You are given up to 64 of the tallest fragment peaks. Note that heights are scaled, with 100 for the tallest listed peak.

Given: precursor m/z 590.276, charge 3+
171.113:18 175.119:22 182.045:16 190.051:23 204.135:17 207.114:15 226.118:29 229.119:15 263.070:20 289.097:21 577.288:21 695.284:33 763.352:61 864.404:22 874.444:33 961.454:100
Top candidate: DKYC(+57.02)QLPTGEC(+57.02)NKR
Confidence: 0.90
Modifications: carbamidomethylation on C4 and carbamidomethylation on C11
Elemental formula: C72H117N23O25S2
Monoisotopic mass: 1767.8032 Da
Matched intensity: 66%
Bond coverage: 6 of 13
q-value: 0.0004
Neutral mass: 1767.806 Da
Residues the ladder does not order: D1-Q5, G9-E10, C11-K13
Peak labels: 175.119 -> y1; 226.118 -> b2-H2O; 289.097 -> internal-C(+57.02)Q; 577.288 -> y4; 695.284 -> b5; 763.352 -> y6; 864.404 -> y7; 961.454 -> y8

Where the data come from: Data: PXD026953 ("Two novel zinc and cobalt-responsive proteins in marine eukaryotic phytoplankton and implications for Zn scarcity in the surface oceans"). Experimental condition: organism: Thalassiosira pseudonana; strain: CCMP1335; material: whole cells; treatment: cobalt added (no zinc); time: log phase; medium: EDTA-buffered trace metal seawater medium. Protease for the digest: trypsin. Acquired on Q Exactive.